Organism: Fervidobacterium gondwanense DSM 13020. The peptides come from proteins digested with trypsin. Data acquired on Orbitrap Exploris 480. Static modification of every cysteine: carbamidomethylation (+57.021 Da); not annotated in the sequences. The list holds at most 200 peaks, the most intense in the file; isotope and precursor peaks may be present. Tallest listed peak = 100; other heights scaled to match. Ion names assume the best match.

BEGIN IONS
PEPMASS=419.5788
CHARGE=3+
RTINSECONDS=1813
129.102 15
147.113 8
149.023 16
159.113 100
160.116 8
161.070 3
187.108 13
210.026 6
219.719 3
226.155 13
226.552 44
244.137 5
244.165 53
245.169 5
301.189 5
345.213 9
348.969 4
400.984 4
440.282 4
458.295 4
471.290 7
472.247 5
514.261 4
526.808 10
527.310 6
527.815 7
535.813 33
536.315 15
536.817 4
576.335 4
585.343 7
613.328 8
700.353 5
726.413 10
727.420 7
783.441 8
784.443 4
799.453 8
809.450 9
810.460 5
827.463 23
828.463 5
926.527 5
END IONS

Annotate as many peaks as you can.
129.102 = y(1)-H2O, 147.113 = y(1), 159.113 = a(2), 160.116 = a(2) isotope, 187.108 = b(2), 226.155 = y(2)-H2O, 244.165 = y(2), 245.169 = y(2) isotope, 345.213 = y(3), 440.282 = y(4)-H2O, 458.295 = y(4), 471.290 = y(8)++, 472.247 = b(4), 514.261 = internal-ERVE, 526.808 = y(9)-H2O++, 527.310 = y(9)-H2O++ isotope, 527.815 = y(9)-H2O++ 2nd isotope, 535.813 = y(9)++, 536.315 = y(9)++ isotope, 536.817 = y(9)++ 2nd isotope, 576.335 = y(10)-H2O++, 585.343 = y(10)++, 700.353 = b(6)

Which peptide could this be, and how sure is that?
#1 SVERVEVLTPK (99%)

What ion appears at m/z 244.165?
m/z 244.165 = y(2); the last 2 residues (PK), charge 1+.

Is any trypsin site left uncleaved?
The enzyme failed to cut after R4, giving a count of 1.

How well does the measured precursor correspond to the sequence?
The mass error is +0.8 ppm, as the calculated m/z is 419.5785.

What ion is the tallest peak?
m/z 159.113 is labelled a(2), which refers to the first 2 residues (SV), charge 1+, minus CO.